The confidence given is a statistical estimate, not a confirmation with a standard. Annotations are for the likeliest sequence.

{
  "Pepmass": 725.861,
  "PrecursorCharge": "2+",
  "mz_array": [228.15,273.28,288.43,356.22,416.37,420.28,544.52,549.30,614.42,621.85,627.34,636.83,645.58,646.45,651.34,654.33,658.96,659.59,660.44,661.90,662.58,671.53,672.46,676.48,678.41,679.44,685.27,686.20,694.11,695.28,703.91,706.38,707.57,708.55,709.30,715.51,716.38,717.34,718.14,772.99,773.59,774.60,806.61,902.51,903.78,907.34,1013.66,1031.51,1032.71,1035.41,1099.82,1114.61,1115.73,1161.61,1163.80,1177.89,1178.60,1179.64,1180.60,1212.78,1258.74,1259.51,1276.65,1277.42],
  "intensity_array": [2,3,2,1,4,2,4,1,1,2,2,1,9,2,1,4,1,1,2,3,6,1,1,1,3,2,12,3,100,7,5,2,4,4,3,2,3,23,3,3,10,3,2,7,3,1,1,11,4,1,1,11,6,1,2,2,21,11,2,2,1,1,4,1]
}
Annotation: [(416.37, "y3 +QIR"), (544.52, "y4 +Q"), (645.58, "y5 +T"), (773.59, "y6 +Q"), (902.51, "y7 +E"), (1031.51, "y8 +E"), (1178.60, "y9 +M[Oxidation]"), (273.28, "b2 +[Carbamidomethyl]-SK"), (678.41, "b5 +M[Oxidation]EE"), (1163.80, "b9"), (1276.65, "b10 +I"), (646.45, "y5 isotope"), (679.44, "b5 isotope"), (774.60, "y6 isotope"), (1179.64, "y9 isotope")]
Best candidate: [Carbamidomethyl]-SKM[Oxidation]EEQTQQIR (0.70) / something else (0.30)

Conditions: organism=Mus musculus. Recorded for this sample: run type: fraction series; material: bone marrow-derived macrophage conditioned medium; medium: serum-free medium; time: 24 hours culture; extract: SDS-PAGE gel slices, in-gel trypsin digest. The digesting enzyme was trypsin. Instrument: LTQ Orbitrap. Expect fragment mass errors of up to 0.5 m/z.